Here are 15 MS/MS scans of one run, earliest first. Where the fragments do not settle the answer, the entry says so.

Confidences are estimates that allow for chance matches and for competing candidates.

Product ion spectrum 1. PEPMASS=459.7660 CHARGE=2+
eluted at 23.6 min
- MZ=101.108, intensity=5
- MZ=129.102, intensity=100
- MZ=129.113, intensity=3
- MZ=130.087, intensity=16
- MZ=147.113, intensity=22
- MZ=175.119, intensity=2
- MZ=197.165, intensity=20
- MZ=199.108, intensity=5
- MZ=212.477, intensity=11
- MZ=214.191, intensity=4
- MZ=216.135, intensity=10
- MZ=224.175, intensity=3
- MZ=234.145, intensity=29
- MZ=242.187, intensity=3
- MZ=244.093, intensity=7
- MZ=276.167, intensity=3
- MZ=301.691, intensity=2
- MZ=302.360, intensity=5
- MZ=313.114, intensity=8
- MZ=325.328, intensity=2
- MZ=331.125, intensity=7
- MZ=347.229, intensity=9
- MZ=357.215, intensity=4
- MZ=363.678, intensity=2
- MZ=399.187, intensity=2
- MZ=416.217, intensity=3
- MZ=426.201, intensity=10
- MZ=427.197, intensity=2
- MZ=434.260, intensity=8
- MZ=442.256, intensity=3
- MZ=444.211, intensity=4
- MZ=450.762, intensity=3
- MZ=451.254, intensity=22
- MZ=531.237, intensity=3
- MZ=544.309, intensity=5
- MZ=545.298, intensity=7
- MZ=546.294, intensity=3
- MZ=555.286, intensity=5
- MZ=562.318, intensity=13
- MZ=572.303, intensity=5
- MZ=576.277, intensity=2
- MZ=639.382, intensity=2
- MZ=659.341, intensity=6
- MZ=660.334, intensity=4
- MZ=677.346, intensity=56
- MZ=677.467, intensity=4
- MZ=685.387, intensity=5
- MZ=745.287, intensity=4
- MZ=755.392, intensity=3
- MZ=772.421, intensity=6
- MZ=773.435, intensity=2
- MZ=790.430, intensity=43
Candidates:
- KIDQSLSK [near certain]
Residues whose order the peaks leave open: none
Explained peaks:
101.11	a1
129.10	y1-H2O
130.09	y1-NH3
147.11	y1
214.19	a2
216.14	y2-H2O
224.18	b2-H2O
234.15	y2
242.19	b2
244.09	DQ internal
313.11	DQS-H2O internal
331.13	DQS internal
347.23	y3
357.22	b3
416.22	QSLS internal
434.26	y4
444.21	IDQS internal
450.76	p-H2O++
451.25	p-NH3++
544.31	y5-H2O
545.30	y5-NH3
562.32	y5
572.30	b5
659.34	y6-H2O
677.35	y6
685.39	b6
755.39	b7-NH3
772.42	b7
790.43	y7

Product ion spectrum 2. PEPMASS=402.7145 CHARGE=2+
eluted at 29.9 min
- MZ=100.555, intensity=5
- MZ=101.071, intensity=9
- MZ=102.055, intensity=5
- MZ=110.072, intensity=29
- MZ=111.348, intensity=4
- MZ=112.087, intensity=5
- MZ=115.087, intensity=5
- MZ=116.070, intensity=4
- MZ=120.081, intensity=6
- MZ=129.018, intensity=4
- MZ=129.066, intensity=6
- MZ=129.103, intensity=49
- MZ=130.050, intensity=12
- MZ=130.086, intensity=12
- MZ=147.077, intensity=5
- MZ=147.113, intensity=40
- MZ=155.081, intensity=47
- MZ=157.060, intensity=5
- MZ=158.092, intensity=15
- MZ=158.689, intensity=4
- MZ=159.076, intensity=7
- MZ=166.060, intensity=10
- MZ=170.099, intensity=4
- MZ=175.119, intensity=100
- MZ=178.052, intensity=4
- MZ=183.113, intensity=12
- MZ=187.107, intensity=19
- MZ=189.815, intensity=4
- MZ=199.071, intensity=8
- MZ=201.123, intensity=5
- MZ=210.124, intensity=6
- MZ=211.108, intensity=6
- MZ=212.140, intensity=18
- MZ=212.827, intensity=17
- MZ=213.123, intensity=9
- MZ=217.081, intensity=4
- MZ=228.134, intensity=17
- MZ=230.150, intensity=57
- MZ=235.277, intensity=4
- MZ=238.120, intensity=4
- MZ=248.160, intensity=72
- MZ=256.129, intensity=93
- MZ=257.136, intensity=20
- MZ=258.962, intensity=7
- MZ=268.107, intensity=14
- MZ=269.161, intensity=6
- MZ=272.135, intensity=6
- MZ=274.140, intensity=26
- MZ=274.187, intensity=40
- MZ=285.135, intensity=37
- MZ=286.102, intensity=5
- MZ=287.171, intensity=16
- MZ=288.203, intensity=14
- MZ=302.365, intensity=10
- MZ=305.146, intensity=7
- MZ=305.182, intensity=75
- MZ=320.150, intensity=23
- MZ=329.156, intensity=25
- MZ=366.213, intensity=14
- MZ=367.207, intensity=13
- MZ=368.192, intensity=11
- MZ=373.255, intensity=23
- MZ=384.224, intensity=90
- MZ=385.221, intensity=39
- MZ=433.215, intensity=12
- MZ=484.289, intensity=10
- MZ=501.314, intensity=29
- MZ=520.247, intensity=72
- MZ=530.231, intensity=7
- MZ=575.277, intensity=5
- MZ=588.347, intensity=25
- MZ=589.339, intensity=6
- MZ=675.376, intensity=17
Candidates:
- (ac)-SSSQVVR [near certain]
Residues whose order the peaks leave open: none
Explained peaks:
101.07	imm(Q)
102.06	a1
112.09	imm(R-NH3)
130.05	b1
158.09	y1-NH3
175.12	y1
199.07	b2-H2O
217.08	b2
274.19	y2
286.10	b3-H2O
373.26	y3
484.29	y4-NH3
501.31	y4
588.35	y5
675.38	y6

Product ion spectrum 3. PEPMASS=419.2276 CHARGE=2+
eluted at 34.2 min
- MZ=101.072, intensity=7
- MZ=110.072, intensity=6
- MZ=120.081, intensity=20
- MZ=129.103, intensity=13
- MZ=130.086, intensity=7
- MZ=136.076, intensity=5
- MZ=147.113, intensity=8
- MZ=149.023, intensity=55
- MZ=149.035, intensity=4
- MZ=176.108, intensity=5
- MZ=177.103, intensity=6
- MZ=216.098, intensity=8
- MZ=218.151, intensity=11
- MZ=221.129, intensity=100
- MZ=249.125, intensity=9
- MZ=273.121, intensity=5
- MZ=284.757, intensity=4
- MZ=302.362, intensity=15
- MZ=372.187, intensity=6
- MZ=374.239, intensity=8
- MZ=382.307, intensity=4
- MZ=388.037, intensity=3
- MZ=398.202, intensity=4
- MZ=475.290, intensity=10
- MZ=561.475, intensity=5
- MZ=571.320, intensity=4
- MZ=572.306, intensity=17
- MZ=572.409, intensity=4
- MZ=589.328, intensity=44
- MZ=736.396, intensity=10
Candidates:
- TFNTGVAK [near certain]
Residues whose order the peaks leave open: G5-V6
Explained peaks:
120.08	imm(F)
129.10	y1-H2O
130.09	y1-NH3
147.11	y1
216.10	NT internal
218.15	y2
221.13	a2
249.13	b2
273.12	NTG internal
372.19	NTGV internal
374.24	y4
475.29	y5
571.32	y6-H2O
572.31	y6-NH3
589.33	y6
736.40	y7

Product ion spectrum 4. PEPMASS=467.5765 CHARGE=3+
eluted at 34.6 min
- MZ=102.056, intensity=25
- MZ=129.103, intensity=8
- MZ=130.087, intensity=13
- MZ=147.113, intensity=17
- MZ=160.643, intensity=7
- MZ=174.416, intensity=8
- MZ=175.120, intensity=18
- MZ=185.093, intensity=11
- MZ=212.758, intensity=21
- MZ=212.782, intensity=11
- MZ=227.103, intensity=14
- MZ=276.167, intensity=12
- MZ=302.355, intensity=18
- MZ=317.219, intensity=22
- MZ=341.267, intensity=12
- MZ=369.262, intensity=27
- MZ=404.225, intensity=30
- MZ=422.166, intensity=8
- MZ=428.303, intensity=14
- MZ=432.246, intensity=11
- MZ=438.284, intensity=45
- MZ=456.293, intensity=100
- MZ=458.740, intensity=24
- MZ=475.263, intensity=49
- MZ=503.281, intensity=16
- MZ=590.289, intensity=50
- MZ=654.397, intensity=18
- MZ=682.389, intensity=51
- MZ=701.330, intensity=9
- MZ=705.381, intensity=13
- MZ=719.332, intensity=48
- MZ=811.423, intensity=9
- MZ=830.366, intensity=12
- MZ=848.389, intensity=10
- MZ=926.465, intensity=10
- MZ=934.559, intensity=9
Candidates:
- RVISPEEDAQTR [near certain]
Residues whose order the peaks leave open: R1-I3, P5-E6
Explained peaks:
102.06	imm(E)
175.12	y1
185.09	SP internal
227.10	PE internal
276.17	y2
341.27	a3
369.26	b3
404.23	y3
438.28	b4-H2O
456.29	b4
475.26	y4
590.29	y5
654.40	a6
682.39	b6
719.33	y6
830.37	y7-H2O
926.47	b8

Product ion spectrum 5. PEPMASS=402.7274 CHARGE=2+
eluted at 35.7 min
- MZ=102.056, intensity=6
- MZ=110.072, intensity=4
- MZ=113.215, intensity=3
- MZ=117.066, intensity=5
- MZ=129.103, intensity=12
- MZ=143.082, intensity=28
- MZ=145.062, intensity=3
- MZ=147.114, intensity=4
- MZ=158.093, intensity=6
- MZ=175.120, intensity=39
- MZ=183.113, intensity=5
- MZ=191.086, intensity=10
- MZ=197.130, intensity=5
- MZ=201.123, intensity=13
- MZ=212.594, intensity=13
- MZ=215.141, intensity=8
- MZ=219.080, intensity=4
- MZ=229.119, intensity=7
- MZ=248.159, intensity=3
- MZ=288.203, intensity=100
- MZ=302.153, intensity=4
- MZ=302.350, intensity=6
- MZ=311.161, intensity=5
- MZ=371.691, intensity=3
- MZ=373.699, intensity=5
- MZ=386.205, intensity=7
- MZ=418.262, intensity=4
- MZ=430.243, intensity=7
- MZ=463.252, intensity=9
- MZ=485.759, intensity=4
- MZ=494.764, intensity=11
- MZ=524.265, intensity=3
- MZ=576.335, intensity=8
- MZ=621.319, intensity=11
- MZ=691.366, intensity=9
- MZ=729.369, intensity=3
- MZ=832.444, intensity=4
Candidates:
- LDISQTK [very likely]
Residues whose order the peaks leave open: S4-Q5
Explained peaks:
129.10	y1-H2O
147.11	y1
201.12	a2
229.12	b2
248.16	y2
463.25	y4
576.34	y5
691.37	y6

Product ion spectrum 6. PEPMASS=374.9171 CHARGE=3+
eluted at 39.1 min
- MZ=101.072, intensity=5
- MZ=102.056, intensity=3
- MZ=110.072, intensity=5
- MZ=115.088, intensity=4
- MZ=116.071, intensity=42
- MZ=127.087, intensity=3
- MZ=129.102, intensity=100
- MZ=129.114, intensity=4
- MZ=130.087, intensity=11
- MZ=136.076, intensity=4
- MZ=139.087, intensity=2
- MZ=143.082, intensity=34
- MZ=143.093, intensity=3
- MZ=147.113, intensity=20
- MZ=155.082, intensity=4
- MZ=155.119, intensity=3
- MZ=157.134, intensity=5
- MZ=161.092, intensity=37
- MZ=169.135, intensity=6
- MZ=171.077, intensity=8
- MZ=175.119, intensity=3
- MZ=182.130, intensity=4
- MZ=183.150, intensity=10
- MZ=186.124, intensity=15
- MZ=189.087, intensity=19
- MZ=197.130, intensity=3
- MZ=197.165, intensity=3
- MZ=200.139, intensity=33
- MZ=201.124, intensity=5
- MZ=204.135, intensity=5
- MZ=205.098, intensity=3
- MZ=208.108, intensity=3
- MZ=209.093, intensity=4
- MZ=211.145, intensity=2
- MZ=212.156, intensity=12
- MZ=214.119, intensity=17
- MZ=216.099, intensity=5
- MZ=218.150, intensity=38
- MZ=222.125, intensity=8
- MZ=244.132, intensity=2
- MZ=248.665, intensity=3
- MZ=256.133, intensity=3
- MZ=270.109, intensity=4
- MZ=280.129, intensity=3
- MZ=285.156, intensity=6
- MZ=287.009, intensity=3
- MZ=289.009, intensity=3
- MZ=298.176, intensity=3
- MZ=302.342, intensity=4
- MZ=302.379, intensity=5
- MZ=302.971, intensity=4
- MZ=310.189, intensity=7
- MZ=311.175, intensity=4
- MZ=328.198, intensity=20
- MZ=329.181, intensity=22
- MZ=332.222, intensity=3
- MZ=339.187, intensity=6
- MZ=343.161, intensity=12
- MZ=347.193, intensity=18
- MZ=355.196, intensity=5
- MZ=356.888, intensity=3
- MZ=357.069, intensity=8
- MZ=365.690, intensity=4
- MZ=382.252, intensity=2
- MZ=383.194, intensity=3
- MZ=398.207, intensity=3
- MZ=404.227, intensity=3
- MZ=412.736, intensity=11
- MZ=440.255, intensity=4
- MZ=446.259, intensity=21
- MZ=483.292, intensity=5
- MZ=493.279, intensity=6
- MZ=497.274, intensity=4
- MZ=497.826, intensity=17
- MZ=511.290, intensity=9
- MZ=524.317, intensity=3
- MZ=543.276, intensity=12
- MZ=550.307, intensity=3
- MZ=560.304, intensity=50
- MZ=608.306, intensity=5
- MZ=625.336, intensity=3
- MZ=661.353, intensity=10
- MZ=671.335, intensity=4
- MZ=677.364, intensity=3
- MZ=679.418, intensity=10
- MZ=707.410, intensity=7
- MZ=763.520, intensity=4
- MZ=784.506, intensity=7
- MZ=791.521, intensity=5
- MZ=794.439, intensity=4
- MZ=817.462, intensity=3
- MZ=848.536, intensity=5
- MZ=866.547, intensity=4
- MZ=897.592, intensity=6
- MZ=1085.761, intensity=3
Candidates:
- KPLIRPTIGK [very likely]
Residues whose order the peaks leave open: I4-I8
Explained peaks:
129.10	y1-H2O
129.11	imm(R)
130.09	y1-NH3
147.11	y1
186.12	y2-H2O
201.12	y4-NH3++
204.14	y2
218.15	b4-NH3++
332.22	y9+++
497.83	y9++
784.51	y7
897.59	y8

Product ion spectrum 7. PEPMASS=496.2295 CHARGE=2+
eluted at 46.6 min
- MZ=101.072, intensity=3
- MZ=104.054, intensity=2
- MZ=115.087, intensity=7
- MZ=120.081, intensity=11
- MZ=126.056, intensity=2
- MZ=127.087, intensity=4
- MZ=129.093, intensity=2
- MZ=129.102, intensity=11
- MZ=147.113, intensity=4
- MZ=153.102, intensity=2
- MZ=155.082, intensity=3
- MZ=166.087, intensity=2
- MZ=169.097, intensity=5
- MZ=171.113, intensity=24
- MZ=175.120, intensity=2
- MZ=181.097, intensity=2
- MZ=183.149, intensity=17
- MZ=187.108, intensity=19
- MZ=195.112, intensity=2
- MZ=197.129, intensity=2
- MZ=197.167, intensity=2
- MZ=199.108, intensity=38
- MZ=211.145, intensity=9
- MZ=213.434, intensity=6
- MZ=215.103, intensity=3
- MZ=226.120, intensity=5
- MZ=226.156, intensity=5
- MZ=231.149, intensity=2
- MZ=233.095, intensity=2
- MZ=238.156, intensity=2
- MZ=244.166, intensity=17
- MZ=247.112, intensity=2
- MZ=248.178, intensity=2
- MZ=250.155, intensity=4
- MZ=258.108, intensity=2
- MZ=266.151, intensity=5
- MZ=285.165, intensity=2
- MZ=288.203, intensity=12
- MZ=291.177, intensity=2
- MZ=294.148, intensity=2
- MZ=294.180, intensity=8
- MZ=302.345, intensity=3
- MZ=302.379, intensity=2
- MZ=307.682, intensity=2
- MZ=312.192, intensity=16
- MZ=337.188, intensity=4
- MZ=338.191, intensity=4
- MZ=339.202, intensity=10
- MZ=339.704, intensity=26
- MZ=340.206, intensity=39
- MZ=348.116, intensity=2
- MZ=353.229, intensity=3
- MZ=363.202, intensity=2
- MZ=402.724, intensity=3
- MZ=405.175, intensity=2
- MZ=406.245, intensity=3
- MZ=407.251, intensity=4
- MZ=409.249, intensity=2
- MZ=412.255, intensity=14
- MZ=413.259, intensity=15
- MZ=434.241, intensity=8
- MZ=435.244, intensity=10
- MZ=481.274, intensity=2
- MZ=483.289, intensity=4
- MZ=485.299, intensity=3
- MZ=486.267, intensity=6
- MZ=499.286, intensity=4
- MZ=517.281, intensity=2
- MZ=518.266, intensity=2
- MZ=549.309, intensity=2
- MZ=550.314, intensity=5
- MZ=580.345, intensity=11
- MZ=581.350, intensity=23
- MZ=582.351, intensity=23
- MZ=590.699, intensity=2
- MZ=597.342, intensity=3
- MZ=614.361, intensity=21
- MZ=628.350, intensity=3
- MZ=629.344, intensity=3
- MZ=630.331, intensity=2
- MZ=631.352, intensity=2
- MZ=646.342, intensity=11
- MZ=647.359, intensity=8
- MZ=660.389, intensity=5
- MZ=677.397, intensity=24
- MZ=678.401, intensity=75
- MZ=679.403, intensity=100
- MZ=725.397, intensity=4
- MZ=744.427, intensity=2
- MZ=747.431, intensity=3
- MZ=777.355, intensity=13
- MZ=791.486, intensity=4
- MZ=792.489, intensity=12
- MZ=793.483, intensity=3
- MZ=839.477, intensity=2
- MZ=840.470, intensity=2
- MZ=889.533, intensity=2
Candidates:
- DVMENDIR [very likely]
Residues whose order the peaks leave open: D1-V2, M3-E4, N5-D6
Explained peaks:
104.05	imm(M)
175.12	y1
187.11	a2
215.10	b2
288.20	y2
517.28	y4
777.36	y6

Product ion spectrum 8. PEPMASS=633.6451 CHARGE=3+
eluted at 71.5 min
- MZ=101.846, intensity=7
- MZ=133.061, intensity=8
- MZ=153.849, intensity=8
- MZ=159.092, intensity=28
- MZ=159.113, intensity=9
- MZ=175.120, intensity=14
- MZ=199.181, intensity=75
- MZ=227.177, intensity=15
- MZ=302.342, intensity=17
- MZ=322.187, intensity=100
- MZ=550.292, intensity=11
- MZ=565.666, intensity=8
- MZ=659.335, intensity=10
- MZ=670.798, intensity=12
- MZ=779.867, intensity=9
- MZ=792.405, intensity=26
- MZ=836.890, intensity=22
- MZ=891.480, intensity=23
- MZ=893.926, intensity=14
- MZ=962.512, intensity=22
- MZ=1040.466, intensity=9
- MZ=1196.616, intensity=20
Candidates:
- ILDC(cam)NSPHAVQNLDFR [near certain]
Residues whose order the peaks leave open: D3-S6, P7-H8, Q11-N12, L13-D14
Explained peaks:
175.12	y1
199.18	a2
227.18	b2
322.19	y2
550.29	y4
792.41	y6
836.89	y14++
891.48	y7
962.51	y8
1196.62	y10

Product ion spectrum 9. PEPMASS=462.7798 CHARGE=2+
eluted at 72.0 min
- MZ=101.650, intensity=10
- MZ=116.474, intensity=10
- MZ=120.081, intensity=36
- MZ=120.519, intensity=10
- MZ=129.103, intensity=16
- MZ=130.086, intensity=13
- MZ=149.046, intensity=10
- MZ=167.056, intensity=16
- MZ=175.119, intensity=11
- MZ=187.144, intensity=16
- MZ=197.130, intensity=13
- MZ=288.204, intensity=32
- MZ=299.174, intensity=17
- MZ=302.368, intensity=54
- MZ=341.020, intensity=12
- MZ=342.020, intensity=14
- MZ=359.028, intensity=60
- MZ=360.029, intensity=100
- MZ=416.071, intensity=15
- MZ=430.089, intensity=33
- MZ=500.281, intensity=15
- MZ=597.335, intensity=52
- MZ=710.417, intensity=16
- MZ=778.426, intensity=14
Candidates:
- ITLPPDLR [near certain]
Residues whose order the peaks leave open: I1-T2, P5-D6
Explained peaks:
175.12	y1
187.14	a2
197.13	b2-H2O
288.20	y2
299.17	y5++
500.28	y4
597.34	y5
710.42	y6

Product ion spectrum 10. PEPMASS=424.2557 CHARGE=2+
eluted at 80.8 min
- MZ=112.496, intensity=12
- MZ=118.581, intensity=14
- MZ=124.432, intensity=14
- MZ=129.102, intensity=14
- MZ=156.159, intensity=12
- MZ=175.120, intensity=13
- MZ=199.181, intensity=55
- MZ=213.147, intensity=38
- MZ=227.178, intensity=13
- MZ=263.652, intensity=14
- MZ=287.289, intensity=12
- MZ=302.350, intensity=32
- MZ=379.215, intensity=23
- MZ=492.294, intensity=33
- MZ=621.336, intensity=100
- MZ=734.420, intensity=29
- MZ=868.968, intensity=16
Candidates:
- LLEIGFR [near certain]
Residues whose order the peaks leave open: G5-F6
Explained peaks:
175.12	y1
199.18	a2
227.18	b2
379.22	y3
492.29	y4
621.34	y5
734.42	y6

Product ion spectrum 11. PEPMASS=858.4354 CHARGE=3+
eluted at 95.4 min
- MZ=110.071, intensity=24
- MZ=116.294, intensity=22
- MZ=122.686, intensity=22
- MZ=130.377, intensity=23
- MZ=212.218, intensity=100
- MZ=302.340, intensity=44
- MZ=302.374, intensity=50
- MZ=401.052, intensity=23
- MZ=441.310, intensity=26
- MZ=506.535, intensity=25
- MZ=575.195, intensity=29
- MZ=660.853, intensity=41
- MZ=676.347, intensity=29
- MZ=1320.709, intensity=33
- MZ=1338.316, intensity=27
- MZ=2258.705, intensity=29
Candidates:
- HEDGKITEETIPYGTLIWATGNK [toss-up]
Explained peaks:
110.07	imm(H)
660.85	y12++
676.35	y6
1320.71	y12

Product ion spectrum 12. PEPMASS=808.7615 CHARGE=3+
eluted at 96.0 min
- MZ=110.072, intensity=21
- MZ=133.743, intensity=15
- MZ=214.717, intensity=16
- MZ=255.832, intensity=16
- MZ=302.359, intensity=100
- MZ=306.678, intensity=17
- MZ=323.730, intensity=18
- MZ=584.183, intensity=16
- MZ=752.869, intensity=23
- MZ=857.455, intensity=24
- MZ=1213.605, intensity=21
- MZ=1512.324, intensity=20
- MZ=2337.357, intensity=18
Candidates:
- LNIHSIIEPGHDLQTSYAFIR [toss-up]
Explained peaks:
110.07	imm(H)
752.87	y13++
857.46	y7
1213.61	y10

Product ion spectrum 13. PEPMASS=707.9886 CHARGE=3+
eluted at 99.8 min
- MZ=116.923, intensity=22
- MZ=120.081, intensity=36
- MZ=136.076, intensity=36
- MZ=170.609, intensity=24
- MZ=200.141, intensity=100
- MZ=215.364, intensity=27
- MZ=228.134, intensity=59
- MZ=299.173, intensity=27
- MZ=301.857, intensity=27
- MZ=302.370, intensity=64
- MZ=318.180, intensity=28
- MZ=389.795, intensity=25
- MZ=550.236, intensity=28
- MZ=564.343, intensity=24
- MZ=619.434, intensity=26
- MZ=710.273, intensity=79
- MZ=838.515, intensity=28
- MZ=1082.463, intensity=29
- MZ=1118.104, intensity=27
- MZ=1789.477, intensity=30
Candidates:
- NIAFGIFYNSGEVC(cam)C(cam)AGSR [toss-up]
Explained peaks:
120.08	imm(F)
136.08	imm(Y)
200.14	a2
228.13	b2
299.17	b3
318.18	FGI internal
550.24	y5
710.27	y6

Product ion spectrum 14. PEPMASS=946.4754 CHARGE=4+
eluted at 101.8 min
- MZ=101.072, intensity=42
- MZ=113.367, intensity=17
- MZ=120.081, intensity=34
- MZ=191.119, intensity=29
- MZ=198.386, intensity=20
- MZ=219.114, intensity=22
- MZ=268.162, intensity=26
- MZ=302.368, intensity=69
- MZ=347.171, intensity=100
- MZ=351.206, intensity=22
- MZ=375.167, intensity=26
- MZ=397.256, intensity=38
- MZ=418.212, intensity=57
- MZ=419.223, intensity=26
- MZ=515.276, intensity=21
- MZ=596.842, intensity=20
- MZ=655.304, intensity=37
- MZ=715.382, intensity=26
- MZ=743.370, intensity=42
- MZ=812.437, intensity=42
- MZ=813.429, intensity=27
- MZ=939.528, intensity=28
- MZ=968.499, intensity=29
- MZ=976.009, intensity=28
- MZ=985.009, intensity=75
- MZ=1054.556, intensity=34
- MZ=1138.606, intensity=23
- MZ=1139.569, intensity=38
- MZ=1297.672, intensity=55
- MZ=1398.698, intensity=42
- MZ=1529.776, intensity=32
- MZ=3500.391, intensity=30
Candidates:
- AFQAPPSISNFPQGTEAAPLGTAMTGSVDENVSIHLK [very likely]
Residues whose order the peaks leave open: A1-F2, P5-I8, S9-A18, P19-A23, G26-V28, E30-I34, H35-K37
Explained peaks:
101.07	imm(Q)
120.08	imm(F)
191.12	a2
219.11	b2
347.17	b3
397.26	y3
418.21	b4
812.44	b8
939.53	y8
976.01	y19-H2O++
985.01	y19++
1054.56	y9
1297.67	y12
1398.70	y13
1529.78	y14

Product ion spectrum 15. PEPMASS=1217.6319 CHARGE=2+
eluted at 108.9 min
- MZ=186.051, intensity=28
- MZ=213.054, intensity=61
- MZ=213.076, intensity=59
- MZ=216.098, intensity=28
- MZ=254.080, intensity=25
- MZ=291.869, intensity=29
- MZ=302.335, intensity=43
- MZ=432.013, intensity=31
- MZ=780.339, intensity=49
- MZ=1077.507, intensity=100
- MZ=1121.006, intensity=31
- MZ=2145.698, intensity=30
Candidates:
- FFNEPVLNIVALPLSPEYEDK [toss-up]
Explained peaks:
780.34	y6
1077.51	y9

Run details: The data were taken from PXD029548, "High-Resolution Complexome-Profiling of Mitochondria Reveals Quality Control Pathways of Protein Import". This sample is of Saccharomyces cerevisiae origin. Experimental condition: material: isolated mitochondria; extract: digitonin-solubilised protein complexes, blue native gel slice; fraction: gel slice 113. Proteins were proteolysed with trypsin. Mass spectrometer used: Orbitrap Exploris 480.